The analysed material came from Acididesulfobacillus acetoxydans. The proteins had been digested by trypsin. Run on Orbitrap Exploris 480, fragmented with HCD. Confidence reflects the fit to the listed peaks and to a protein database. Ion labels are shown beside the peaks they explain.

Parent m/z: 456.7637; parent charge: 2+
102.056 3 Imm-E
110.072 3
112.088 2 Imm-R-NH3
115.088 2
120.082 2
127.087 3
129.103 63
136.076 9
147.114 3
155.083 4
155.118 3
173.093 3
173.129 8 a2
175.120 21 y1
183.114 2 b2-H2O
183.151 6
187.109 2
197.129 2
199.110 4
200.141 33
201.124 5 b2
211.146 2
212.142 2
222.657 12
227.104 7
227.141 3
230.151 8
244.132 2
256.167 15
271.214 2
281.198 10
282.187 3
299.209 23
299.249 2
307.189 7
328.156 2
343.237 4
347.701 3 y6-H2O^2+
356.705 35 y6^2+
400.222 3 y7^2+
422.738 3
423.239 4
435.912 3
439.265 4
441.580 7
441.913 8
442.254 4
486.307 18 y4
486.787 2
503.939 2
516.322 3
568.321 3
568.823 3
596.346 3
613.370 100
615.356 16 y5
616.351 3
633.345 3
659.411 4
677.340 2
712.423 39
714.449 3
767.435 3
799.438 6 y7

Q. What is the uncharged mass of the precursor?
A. In daltons, 911.513, from (m/z − 1.00728) × 2.

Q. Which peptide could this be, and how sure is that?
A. ISPETLPR
How sure: very strong

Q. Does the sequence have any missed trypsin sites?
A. No, none.

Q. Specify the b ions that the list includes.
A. b2.

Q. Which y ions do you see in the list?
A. y1, y4, y5, y6 and y7.